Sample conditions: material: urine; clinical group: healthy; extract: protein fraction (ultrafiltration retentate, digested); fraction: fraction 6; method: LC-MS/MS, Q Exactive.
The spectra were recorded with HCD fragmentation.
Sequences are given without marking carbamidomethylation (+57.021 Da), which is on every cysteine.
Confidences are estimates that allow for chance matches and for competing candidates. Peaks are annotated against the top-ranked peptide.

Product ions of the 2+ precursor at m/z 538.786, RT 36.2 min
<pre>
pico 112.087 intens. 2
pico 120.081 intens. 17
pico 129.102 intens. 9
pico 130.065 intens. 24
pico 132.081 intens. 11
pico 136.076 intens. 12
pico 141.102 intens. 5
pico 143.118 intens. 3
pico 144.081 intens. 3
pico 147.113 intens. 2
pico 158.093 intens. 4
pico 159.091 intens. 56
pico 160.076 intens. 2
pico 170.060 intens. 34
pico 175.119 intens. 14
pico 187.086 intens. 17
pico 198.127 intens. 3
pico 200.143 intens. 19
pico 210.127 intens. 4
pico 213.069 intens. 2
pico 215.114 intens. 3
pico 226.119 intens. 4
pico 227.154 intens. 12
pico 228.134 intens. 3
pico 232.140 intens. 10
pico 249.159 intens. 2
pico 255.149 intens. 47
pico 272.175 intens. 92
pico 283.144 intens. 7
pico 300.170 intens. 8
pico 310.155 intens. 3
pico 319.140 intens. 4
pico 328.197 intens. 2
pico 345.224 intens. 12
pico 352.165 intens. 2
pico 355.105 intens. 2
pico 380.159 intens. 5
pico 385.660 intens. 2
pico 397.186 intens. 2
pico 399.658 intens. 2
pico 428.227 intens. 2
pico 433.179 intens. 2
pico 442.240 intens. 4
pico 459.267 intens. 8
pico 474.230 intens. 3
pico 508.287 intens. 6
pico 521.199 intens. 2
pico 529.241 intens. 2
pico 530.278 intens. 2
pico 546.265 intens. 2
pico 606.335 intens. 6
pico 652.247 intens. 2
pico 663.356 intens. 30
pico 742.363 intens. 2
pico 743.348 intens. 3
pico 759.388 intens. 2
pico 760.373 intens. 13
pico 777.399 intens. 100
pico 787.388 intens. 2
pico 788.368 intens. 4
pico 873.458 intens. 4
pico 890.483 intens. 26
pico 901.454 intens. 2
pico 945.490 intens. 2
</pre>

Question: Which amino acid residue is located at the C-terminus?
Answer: Arginine [R].

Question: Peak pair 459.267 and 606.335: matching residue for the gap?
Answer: The spacing comes out at 147.068. That corresponds to phenylalanine (F), residue mass 147.068.

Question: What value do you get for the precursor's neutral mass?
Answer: 1075.557 Da, which is the difference m/z − 1.00728 multiplied by 2.

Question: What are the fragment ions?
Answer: 175.119 -> y1 +R, 232.140 -> y2 +G, 345.224 -> y3 +L, 459.267 -> y4 +N, 606.335 -> y5 +F, 663.356 -> y6 +G, 777.399 -> y7 +N, 890.483 -> y8 +I, 300.170 -> b2 +WI, 158.093 -> y1-NH3, 215.114 -> y2-NH3, 328.197 -> y3-NH3, 442.240 -> y4-NH3, 760.373 -> y7-NH3, 873.458 -> y8-NH3, 397.186 -> b3-NH3, 272.175 -> a2, 228.134 -> int IN, 319.140 -> int NGF, 433.179 -> int NGFN, 112.087 -> imm(R-NH3), 120.081 -> imm(F), 159.091 -> imm(W)

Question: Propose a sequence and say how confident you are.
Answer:
1. WINGFNLGR 0.99